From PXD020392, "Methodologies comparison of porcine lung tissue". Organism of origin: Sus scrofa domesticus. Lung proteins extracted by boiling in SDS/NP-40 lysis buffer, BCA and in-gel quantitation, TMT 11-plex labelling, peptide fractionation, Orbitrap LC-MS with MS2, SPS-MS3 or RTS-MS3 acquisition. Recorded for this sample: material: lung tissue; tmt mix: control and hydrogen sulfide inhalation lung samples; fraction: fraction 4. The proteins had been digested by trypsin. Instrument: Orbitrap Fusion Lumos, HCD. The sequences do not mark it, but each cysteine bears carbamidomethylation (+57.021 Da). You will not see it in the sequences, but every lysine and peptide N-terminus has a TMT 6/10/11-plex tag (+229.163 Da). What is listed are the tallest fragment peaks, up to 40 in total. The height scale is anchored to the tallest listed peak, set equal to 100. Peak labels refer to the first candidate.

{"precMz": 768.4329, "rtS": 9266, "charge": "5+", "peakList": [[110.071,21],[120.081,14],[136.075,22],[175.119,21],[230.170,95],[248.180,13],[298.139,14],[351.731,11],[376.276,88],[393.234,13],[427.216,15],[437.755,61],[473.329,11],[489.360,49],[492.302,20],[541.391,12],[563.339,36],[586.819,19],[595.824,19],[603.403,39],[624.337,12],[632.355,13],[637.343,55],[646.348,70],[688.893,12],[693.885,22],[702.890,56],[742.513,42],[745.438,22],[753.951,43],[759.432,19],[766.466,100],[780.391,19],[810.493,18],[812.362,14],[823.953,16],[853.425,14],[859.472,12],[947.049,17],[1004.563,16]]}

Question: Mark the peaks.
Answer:
175.119  y1
230.170  cleaved tag
351.731  b2^2
437.755  b4^2
586.819  b8-H2O^2
595.824  b8^2
637.343  b9-H2O^2
646.348  b9^2
693.885  b10-H2O^2
702.890  b10^2
742.513  y4
745.438  y11-NH3^2
753.951  y11^2
759.432  b11^2
810.493  y12^2
823.953  b12^2
859.472  b13^2
947.049  y14^2
1004.563  y15^2

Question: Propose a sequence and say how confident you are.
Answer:
- KDGN[Deamidated]ASGTTLLEALDCILPPTRPTDKPLR: 0.95

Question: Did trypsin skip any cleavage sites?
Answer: Missed after K1; count 1.